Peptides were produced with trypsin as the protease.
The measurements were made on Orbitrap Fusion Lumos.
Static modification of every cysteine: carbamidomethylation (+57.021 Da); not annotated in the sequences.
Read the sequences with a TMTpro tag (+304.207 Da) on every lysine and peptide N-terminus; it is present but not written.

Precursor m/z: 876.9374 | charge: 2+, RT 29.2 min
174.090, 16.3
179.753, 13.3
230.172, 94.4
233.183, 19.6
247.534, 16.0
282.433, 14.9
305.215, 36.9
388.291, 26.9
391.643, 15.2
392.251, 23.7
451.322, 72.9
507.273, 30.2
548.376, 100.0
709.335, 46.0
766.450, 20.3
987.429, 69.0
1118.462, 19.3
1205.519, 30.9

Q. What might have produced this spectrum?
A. SDSDYDMSPK (0.99)

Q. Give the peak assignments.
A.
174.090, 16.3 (?)
179.753, 13.3 (?)
230.172, 94.4 (?)
233.183, 19.6 (?)
247.534, 16.0 (?)
282.433, 14.9 (?)
305.215, 36.9 (tag ion)
388.291, 26.9 (?)
391.643, 15.2 (?)
392.251, 23.7 (b1)
451.322, 72.9 (y1)
507.273, 30.2 (b2)
548.376, 100.0 (y2)
709.335, 46.0 (b4)
766.450, 20.3 (y4)
987.429, 69.0 (b6)
1118.462, 19.3 (b7)
1205.519, 30.9 (b8)

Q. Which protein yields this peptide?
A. 3',5'-cyclic-AMP phosphodiesterase 4A (Pde4a, O89084), residues 145 to 154.

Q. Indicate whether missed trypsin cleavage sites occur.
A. Zero missed sites.

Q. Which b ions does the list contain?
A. b1, b2, b4, b6, b7 and b8.